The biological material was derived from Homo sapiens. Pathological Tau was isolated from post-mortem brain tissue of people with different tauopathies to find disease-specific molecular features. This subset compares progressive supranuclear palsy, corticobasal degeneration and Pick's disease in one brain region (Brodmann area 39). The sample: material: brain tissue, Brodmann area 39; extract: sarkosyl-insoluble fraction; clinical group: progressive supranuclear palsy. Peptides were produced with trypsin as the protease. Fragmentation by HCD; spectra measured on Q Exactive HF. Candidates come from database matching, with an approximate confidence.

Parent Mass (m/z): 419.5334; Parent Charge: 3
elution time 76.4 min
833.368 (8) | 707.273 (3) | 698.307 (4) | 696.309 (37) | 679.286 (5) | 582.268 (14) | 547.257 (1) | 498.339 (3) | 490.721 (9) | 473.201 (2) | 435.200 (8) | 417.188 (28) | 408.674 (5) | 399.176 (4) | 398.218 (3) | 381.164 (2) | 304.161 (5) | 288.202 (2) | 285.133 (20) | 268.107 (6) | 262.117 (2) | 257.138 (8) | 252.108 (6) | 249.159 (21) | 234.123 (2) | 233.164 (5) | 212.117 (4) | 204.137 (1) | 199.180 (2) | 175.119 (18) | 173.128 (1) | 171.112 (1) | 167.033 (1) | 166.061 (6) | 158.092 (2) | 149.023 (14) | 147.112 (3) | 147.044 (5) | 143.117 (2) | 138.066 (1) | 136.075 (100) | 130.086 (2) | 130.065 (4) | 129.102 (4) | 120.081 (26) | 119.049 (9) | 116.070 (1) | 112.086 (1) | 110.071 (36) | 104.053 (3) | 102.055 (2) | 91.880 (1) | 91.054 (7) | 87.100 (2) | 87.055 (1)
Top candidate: YIFHNFMER [0.99]
Modified residues: none
Calculated monoisotopic mass: 1255.5808 Da
Explained intensity: 79%
Backbone bonds with an ion: 7 of 8
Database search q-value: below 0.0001
Protein's organism: Homo sapiens
Observed mass: 1255.578 Da
Stretches of unproven order: Y1-I2
Peak assignments: 175.119 -> y1, 304.161 -> y2, 435.200 -> y3, 582.268 -> y4, 696.309 -> y5, 833.368 -> y6, 417.188 -> y6^2, 490.721 -> y7^2, 158.092 -> y1-17, 679.286 -> y5-17, 408.674 -> y6-17^2, 249.159 -> a2, 234.123 -> internal NF-28, 252.108 -> internal HN, 257.138 -> internal FH-28, 262.117 -> internal NF, 285.133 -> internal FH, 398.218 -> internal IFH, 399.176 -> internal FHN, 87.055 -> imm(N), 102.055 -> imm(E), 104.053 -> imm(M), 110.071 -> imm(H), 112.086 -> imm(R-17), 120.081 -> imm(F), 136.075 -> imm(Y)